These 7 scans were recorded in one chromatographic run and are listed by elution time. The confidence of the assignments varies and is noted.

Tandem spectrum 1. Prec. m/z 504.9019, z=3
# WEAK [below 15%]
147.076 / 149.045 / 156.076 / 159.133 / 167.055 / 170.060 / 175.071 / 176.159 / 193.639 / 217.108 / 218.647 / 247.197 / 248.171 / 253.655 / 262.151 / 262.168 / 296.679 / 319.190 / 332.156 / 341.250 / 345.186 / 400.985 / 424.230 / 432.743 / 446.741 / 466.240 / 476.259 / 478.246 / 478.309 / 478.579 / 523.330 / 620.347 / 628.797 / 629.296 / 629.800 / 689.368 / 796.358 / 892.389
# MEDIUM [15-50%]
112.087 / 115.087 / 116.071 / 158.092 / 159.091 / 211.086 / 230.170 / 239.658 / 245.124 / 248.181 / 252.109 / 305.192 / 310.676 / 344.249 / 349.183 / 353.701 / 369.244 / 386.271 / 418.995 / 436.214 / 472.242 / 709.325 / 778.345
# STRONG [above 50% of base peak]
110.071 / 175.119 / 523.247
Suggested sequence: (+229.16)-RHNS(+79.97)WSSSSR
How sure: high, 98%
Taxon: Homo sapiens
What each peak is: 110.07 is imm(H), 112.09 is imm(R-NH3), 147.08 is internal-SS-CO, 158.09 is y1-NH3, 159.09 is imm(W), 175.07 is internal-SS, 175.12 is y1, 193.64 is b1++, 230.17 is tag ion, 245.12 is y2-NH3, 252.11 is internal-HN, 253.66 is b2-NH3++, 262.15 is y2, 262.17 is b2++, 310.68 is b3-NH3++, 319.19 is b3++, 332.16 is y3-NH3, 349.18 is y3, 353.70 is b4-H3PO4++, 386.27 is b1, 436.21 is y4, 446.74 is b5-H3PO4++, 472.24 is precursor-H3PO4+++, 523.25 is y5, 523.33 is b2, 620.35 is b3-NH3, 709.33 is y6, 778.35 is y7-H3PO4, 892.39 is y8-H3PO4

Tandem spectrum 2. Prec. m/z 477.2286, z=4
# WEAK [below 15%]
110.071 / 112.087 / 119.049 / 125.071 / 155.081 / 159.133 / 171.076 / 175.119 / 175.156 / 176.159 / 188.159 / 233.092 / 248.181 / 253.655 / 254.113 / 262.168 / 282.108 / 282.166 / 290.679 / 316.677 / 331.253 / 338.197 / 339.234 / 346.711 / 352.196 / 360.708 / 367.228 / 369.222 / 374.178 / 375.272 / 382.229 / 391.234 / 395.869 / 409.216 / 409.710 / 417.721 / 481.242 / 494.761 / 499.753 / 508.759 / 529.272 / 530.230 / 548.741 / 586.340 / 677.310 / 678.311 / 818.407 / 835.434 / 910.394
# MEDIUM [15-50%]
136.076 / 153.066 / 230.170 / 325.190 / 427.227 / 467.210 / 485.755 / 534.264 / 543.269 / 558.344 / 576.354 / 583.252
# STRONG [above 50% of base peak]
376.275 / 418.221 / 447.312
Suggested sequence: (+229.16)-HRGS(+79.97)ADYSM(+15.99)EAK(+229.16)
How sure: high, 99%
Taxon: Homo sapiens
What each peak is: 110.07 is imm(H), 112.09 is imm(R-NH3), 136.08 is imm(Y), 230.17 is tag ion, 253.66 is b2-NH3++, 262.17 is b2++, 282.17 is b3-NH3++, 290.68 is b3++, 325.19 is b4-H3PO4++, 339.23 is a1, 360.71 is b5-H3PO4++, 367.23 is b1, 374.18 is b4++, 376.28 is y1, 418.22 is b6-H3PO4++, 447.31 is y2, 467.21 is b6++, 499.75 is b7-H3PO4++, 543.27 is b8-H3PO4++, 548.74 is b7++, 558.34 is y3-H2O, 576.35 is y3, 583.25 is b8-H2O++, 835.43 is b6-H3PO4

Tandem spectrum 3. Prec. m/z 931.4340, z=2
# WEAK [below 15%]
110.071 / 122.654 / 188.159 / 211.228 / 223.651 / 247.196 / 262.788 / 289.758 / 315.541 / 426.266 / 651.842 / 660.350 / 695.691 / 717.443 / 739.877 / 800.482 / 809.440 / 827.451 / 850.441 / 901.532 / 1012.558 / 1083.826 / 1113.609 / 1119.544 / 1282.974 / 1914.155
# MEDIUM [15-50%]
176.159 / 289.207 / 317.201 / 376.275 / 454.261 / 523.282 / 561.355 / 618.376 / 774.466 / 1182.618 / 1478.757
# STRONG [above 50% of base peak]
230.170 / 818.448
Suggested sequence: (+229.16)-SHS(+79.97)M(+15.99)ETM(+15.99)VGGQK(+229.16)
How sure: fairly high, 85%
Close rivals: (+229.16)-SHSM(+15.99)ET(+79.97)M(+15.99)VGGQK(+229.16) (very low, 15%)
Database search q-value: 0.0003; Taxon: Homo sapiens
What each peak is for the first candidate: 110.07 is imm(H), 230.17 is tag ion, 289.21 is a1, 317.20 is b1, 376.28 is y1, 426.27 is a2, 454.26 is b2, 523.28 is b3-H3PO4, 561.36 is y3, 618.38 is y4, 717.44 is y5, 800.48 is y6-CH4SO, 901.53 is y7-CH4SO

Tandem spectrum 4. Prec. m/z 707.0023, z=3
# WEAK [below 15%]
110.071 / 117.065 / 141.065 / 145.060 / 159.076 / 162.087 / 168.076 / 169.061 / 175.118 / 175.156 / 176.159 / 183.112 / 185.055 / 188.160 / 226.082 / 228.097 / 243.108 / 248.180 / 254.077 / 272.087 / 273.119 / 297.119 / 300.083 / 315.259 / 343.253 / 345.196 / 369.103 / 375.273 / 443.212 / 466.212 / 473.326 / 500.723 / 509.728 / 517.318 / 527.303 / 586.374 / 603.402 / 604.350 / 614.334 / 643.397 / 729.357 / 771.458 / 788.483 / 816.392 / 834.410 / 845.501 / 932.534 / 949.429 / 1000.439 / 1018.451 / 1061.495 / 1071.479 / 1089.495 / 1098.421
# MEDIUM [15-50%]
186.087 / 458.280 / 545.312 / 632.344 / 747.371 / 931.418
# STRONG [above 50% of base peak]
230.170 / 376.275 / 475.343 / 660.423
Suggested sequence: (+229.16)-LDSSDS(+79.97)DSASGQGQVK(+229.16)
How sure: low, 50%
Close rivals: (+229.16)-LDSSDSDS(+79.97)ASGQGQVK(+229.16) (low, 45%)
Taxon: Homo sapiens
What each peak is for the first candidate: 117.07 is internal-SG-CO, 141.07 is internal-SA-H2O, 145.06 is internal-SG, 159.08 is internal-SA, 186.09 is internal-GQ, 230.17 is tag ion, 243.11 is internal-GQG, 273.12 is internal-SGQ, 315.26 is a1, 343.25 is b1, 376.28 is y1, 458.28 is b2, 475.34 is y2, 517.32 is a3, 527.30 is b3-H2O, 545.31 is b3, 586.37 is y3-NH3, 603.40 is y3, 604.35 is a4, 614.33 is b4-H2O, 632.34 is b4, 643.40 is y4-NH3, 660.42 is y4, 729.36 is b5-H2O, 747.37 is b5, 771.46 is y5-NH3, 788.48 is y5, 816.39 is b6-H3PO4, 845.50 is y6, 931.42 is b7-H3PO4, 932.53 is y7, 1018.45 is b8-H3PO4, 1089.50 is b9-H3PO4, 1098.42 is b8-H2O

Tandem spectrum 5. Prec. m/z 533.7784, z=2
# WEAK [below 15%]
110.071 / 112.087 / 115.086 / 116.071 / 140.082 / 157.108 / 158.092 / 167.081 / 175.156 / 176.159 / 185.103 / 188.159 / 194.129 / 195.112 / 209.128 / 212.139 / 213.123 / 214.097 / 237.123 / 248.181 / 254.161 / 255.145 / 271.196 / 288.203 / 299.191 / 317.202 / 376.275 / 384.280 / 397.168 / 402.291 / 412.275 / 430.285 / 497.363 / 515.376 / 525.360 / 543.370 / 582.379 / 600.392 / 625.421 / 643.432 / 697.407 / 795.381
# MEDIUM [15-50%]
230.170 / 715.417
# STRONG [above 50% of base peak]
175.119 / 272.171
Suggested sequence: (+229.16)-S(+79.97)LLGDPR
How sure: high, 99%
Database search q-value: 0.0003; Taxon: Homo sapiens
What each peak is: 112.09 is imm(R-NH3), 157.11 is y1-H2O, 158.09 is y1-NH3, 175.12 is y1, 214.10 is y4-NH3++, 230.17 is tag ion, 254.16 is y2-H2O, 255.15 is y2-NH3, 272.17 is y2, 397.17 is b1, 412.28 is b2-H3PO4, 525.36 is b3-H3PO4, 582.38 is b4-H3PO4, 697.41 is b5-H3PO4, 795.38 is b5

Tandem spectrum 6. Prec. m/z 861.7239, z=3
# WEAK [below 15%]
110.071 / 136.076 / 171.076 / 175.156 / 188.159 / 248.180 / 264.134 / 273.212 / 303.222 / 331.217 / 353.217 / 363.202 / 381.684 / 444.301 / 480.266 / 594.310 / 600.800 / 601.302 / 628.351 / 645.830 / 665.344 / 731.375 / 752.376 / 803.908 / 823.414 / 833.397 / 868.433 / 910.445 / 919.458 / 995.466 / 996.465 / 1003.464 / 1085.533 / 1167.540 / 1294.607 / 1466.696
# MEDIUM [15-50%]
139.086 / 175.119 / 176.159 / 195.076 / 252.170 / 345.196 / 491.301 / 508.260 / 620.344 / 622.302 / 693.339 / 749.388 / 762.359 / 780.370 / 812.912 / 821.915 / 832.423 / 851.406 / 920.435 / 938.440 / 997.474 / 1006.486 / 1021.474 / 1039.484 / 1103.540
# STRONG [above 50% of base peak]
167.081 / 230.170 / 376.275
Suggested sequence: (+229.16)-DYNASASTIS(+79.97)PPSSM(+15.99)EEDK(+229.16)
How sure: fairly high, 95%
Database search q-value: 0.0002; Taxon: Homo sapiens
What each peak is: 136.08 is imm(Y), 230.17 is tag ion, 345.20 is b1, 376.28 is y1, 480.27 is a2, 491.30 is y2, 508.26 is b2, 594.31 is a3, 620.34 is y3, 622.30 is b3, 665.34 is a4, 693.34 is b4, 731.38 is y4-H2O, 749.39 is y4, 752.38 is a5, 762.36 is b5-H2O, 780.37 is b5, 823.41 is a6, 832.42 is y5-CH4SO, 833.40 is b6-H2O, 851.41 is b6, 910.45 is a7, 919.46 is y6-CH4SO, 920.44 is b7-H2O, 938.44 is b7, 1006.49 is y7-CH4SO, 1021.47 is b8-H2O, 1039.48 is b8, 1103.54 is y8-CH4SO, 1167.54 is y8

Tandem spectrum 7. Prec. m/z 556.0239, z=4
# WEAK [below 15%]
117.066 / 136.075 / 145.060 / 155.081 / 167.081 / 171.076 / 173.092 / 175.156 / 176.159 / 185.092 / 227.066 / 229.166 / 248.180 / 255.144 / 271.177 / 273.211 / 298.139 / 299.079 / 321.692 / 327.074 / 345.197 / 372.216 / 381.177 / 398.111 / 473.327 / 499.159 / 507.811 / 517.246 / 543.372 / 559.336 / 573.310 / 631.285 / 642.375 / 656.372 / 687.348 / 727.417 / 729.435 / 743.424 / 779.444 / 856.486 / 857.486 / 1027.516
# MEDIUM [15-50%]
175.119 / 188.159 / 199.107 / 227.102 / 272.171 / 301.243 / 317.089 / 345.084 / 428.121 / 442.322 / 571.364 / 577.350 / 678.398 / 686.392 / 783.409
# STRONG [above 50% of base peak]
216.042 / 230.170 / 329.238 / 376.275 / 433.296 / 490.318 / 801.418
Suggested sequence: (+229.16)-VLEDDPEAT(+79.97)YTTSGGK(+229.16)
How sure: fairly high, 85%
Close rivals: (+229.16)-VLEDDPEATY(+79.97)TTSGGK(+229.16) (very low, 10%)
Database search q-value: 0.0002; Taxon: Homo sapiens
What each peak is for the first candidate: 117.07 is internal-SG-CO, 136.08 is imm(Y), 145.06 is internal-SG, 199.11 is internal-PE-CO, 227.10 is internal-PE, 230.17 is tag ion, 298.14 is internal-PEA, 301.24 is a1, 317.09 is internal-T(+79.97)Y-CO, 327.07 is internal-T(+79.97)Y-H2O, 329.24 is b1, 345.08 is internal-T(+79.97)Y, 376.28 is y1, 433.30 is y2, 442.32 is b2, 490.32 is y3, 543.37 is a3, 559.34 is y4-H2O, 571.36 is b3, 577.35 is y4, 678.40 is y5, 686.39 is b4, 779.44 is y6, 783.41 is b5-H2O, 801.42 is b5, 1027.52 is b7

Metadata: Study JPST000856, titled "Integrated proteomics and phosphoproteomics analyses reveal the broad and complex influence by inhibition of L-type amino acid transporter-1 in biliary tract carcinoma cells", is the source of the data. The biological source of the sample is Homo sapiens. The sample was digested using trypsin. The experiment used Q Exactive as its mass spectrometer.